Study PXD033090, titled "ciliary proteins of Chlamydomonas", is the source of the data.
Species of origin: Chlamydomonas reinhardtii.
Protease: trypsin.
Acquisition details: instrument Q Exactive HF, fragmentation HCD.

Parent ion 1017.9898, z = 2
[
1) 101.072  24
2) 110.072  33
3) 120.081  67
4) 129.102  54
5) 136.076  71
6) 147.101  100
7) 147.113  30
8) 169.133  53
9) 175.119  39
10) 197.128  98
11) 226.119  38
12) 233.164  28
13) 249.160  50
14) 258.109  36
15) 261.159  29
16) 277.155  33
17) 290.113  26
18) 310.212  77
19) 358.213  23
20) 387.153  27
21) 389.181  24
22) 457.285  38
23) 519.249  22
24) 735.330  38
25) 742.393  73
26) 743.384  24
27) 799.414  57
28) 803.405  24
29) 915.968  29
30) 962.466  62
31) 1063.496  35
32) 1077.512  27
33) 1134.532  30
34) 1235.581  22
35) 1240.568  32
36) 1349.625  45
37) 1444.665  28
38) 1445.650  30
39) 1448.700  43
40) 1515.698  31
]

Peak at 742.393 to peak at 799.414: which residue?
Subtraction gives 57.021, which matches the residue mass of glycine (G) (57.021).

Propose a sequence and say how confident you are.
IYGSVAGFYDYGPPGC(+57.02)AIK
Confidence: 99%

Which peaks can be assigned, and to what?
742.393 y7 | 136.076 immonium Y | 120.081 immonium F | 799.414 y8 | 129.102 y1-H2O | 249.160 a2 | 277.155 b2 | 1240.568 y11 | 1515.698 y14 | 147.113 y1 | 1444.665 y13 | 1077.512 y10

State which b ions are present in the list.
b2.

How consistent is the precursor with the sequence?
Compared with the calculated m/z (1017.9851), the error amounts to +4.6 ppm.

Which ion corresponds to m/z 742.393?
The peak at m/z 742.393 comes from y7, that is, the last 7 residues (PPGCAIK), charge 1+.